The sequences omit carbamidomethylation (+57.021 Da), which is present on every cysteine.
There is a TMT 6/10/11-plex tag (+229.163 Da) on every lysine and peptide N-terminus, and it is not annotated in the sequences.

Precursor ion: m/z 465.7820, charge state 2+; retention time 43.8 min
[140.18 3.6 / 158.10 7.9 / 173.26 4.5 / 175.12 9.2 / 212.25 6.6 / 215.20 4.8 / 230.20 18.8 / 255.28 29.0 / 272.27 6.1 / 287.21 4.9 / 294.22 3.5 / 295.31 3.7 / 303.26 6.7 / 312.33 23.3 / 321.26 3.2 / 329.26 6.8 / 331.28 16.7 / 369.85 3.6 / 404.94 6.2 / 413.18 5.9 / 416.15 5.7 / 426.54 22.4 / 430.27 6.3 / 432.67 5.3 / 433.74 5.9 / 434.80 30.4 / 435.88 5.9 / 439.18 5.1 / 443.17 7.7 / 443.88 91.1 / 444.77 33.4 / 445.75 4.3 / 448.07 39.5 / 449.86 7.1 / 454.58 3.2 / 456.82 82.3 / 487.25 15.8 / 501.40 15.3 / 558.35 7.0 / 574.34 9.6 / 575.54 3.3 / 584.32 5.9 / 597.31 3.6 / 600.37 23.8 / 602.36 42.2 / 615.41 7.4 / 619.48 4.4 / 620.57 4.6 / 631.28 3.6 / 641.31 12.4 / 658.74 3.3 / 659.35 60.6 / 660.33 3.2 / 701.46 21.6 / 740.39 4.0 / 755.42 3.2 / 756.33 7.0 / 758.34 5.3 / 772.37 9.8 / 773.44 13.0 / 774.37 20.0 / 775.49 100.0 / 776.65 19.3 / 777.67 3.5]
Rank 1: TLGTGPR
Confidence: confident, 99%
Modified residues: only the fixed ones
Elemental formula: C37[13C]4H72N11[15N]O12
Share of listed intensity explained: 35%
Bond coverage: 6 of 6
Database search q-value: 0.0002
Protein match: Vesicle-fusing ATPase (PAPYR_7015, A0ABQ8UGM4)
Neutral mass: 929.549 Da
Order taken from the database: none
Ions assigned: 158.10: y1-NH3, 175.12: y1, 272.27: y2, 303.26: a1, 329.26: y3, 331.28: b1, 413.18: y4-NH3, 430.27: y4, 456.82: prec-H2O^2, 487.25: y5, 501.40: b3, 574.34: a4, 584.32: b4-H2O, 600.37: y6, 602.36: b4, 641.31: b5-H2O, 659.35: b5, 660.33: b5 iso1

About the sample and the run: The sample was obtained from Paratrimastix pyriformis. Sample conditions: material: cells; tmt channels: differential centrifugation subcellular fractions (LOPIT). The digesting enzyme was trypsin. Peptides were fragmented with CID and the spectra were recorded on Orbitrap Fusion. The fragment scans are low resolution (about ±0.5 m/z).